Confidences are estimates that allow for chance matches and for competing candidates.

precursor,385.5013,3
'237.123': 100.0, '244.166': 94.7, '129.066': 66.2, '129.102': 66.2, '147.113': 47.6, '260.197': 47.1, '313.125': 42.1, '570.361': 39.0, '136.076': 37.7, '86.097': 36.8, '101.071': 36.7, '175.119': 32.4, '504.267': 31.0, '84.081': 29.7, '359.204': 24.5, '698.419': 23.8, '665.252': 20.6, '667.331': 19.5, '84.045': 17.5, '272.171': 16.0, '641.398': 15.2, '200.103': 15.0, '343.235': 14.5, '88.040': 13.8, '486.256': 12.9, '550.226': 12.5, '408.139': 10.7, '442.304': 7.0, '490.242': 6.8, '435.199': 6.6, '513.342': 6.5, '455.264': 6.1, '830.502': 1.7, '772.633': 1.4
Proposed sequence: RDYDDMSPR, 99%
PTMs: none
Chemical formula: C46H71N15O18S
Calculated monoisotopic mass: 1153.4822 Da
Explained intensity: 18%
Backbone bonds with an ion: 6 of 8
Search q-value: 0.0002
From protein: Heterogeneous nuclear ribonucleoprotein K (Hnrnpk, P61979)
Interpreted peaks: 136.076 = imm Y | 175.119 = y1 | 359.204 = y3 | 665.252 = b5 | 272.171 = y2 | 88.040 = imm D | 550.226 = b4 | 490.242 = y4 | 435.199 = b3
Further peaks fit a co-eluting peptide: AGAGAVVPK (2+, m/z 385.23): 129.066 = b2 | 147.113 = y1 | 200.103 = b3 | 244.166 = y2 | 343.235 = y3 | 442.304 = y4 | 513.342 = y5 | 570.361 = y6 | 641.398 = y7 | 698.419 = y8

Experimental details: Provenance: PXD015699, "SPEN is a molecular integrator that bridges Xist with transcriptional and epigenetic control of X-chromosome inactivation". The analysed material came from Mus musculus. Sample details: material: nuclear extract; extract: GFP-trap immunoprecipitate. The proteins underwent trypsin digestion. Instrument: Q Exactive HF-X; fragmentation: HCD.